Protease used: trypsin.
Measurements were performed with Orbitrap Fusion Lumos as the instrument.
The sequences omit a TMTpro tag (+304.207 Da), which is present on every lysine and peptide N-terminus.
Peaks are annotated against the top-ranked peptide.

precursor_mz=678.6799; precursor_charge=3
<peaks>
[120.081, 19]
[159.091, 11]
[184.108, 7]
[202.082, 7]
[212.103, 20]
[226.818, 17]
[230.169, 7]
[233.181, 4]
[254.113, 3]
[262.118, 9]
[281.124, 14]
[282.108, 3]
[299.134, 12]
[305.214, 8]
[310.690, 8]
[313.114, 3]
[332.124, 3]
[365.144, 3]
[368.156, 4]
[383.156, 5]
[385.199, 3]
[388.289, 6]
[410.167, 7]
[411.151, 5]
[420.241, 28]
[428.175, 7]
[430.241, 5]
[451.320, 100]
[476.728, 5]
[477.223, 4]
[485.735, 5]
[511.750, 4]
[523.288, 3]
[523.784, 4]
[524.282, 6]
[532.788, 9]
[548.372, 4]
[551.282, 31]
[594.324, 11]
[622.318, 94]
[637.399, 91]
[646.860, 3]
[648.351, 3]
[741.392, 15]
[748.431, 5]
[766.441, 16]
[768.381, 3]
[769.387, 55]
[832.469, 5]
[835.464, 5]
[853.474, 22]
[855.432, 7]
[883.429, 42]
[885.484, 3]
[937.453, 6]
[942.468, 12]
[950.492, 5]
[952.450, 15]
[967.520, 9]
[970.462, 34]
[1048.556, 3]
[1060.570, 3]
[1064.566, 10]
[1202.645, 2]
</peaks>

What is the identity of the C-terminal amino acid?
K = lysine.

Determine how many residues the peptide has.
Length: 12 residues.

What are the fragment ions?
* 451.320 = y1
* 637.399 = y2
* 766.441 = y3
* 853.474 = y4
* 967.520 = y5
* 1064.566 = y6
* 532.788 = y6^2
* 420.241 = b1
* 551.282 = b2
* 622.318 = b3
* 769.387 = b4
* 883.429 = b5
* 970.462 = b6
* 310.690 = y2-NH3^2
* 748.431 = y3-H2O
* 835.464 = y4-H2O
* 950.492 = y5-NH3
* 523.784 = y6-H2O^2
* 952.450 = b6-H2O
* 523.288 = a2
* 594.324 = a3
* 741.392 = a4
* 855.432 = a5
* 942.468 = a6
* 184.108 = int(PN-CO)
* 202.082 = int(NS)
* 212.103 = int(PN)
* 262.118 = int(FN)
* 281.124 = int(NSP-H2O)
* 299.134 = int(NSP)
* 428.175 = int(PNSE)
* 120.081 = immonium F
* 159.091 = immonium W
* 305.214 = tag ion

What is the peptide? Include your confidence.
DMAFNSPNSEWK
Probability correct: 99%

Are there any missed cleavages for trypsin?
None were missed.